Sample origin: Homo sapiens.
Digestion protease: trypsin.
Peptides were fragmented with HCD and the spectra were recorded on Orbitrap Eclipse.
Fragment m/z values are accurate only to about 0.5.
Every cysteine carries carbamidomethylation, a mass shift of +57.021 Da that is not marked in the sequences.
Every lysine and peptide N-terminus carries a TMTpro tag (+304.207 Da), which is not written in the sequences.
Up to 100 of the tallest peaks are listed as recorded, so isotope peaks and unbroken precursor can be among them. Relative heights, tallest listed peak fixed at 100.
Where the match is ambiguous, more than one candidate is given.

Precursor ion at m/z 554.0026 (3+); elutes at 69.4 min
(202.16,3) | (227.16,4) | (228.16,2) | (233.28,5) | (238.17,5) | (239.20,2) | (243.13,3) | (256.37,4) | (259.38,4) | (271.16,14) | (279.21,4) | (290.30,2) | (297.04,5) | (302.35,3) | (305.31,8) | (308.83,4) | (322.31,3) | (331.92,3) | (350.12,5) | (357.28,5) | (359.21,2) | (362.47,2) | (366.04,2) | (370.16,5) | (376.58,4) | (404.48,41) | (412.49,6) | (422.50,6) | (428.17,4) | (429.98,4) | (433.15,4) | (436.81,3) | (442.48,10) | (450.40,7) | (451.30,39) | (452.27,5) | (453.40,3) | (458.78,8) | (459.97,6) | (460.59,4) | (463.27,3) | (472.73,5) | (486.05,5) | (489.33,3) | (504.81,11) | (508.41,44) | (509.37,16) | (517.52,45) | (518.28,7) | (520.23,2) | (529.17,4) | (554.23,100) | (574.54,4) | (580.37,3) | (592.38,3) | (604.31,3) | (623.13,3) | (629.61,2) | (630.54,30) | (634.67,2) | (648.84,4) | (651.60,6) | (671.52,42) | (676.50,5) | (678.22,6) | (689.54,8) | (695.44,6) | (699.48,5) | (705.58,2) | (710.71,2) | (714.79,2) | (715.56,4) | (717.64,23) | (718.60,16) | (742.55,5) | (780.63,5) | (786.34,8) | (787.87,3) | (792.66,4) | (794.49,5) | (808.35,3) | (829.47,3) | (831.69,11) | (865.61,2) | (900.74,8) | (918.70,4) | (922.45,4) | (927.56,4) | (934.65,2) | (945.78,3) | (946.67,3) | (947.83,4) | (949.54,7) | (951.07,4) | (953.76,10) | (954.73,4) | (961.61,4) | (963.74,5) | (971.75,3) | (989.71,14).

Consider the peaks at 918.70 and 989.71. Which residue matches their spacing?
gap=71.01; residue=alanine (A); residue mass=71.04

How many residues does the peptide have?
Length: 10 residues.

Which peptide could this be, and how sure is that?
  VIISNSAYGK - 99%

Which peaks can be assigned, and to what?
404.48 b1, 451.30 y1, 452.27 y1 isotope, 508.41 y2, 509.37 y2 isotope, 517.52 b2, 630.54 b3, 671.52 y3, 717.64 b4, 742.55 y4, 831.69 b5, 918.70 b6, 989.71 b7

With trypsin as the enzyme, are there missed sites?
No site was missed.

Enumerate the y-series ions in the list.
y1, y2, y3 and y4.